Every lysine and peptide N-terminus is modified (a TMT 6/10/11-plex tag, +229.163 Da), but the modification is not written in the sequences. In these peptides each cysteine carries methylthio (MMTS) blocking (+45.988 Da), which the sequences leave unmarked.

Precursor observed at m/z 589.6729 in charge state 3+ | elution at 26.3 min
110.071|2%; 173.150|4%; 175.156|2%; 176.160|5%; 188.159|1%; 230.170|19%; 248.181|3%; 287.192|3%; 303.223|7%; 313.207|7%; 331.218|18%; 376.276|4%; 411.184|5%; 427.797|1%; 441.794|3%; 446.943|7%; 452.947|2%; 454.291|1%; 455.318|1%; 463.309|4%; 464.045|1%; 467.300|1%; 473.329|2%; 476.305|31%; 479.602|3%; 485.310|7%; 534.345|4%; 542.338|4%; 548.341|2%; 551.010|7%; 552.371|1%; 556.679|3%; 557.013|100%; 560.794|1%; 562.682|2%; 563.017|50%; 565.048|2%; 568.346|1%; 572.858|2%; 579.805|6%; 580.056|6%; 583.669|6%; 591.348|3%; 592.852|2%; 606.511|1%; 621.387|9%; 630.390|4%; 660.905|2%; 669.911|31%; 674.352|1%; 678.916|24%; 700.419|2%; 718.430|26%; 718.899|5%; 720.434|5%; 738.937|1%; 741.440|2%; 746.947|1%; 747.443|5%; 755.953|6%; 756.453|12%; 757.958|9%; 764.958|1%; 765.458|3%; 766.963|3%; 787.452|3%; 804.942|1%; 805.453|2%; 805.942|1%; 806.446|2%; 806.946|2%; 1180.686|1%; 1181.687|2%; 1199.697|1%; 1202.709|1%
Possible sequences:
- TPPKS(+79.97)PSASK [98%]
Elemental formula: C67[13C]12H135N15[15N]3O24P; Calculated monoisotopic mass: 1765.9948 Da; Matched intensity: 52%; Bond coverage: 6 of 9; Protein match: Microtubule-associated protein tau (Mapt, P10637); Protein's organism: Mus musculus; Observed mass: 1765.997 Da; Stretches of unproven order: P2-K4, P6-S7
Fragment matches: 230.170 intact tag; 303.223 a1; 331.218 b1; 376.276 y1; 441.794 b4^2; 455.318 int PK; 463.309 y2; 476.305 b5-98^2; 479.602 y9^3; 534.345 y3; 552.371 int PPK; 557.013 prec-98^3; 568.346 b7-98^2; 572.858 y7-98^2; 583.669 prec-18^3; 669.911 y9-98^2; 700.419 y5-18; 718.430 y5; 718.899 y9^2; 787.452 y6-98

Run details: The material is from Mus musculus. Conditions of this sample: strain: C57BL/6J; material: quadriceps muscle; extract: TiO2 phosphopeptide enrichment (acetyl-lysine flow-through); sex: male; mixed groups: young, aged, aged + Corylin, pooled reference. Cleavage enzyme: trypsin. The data come from Orbitrap Fusion Lumos.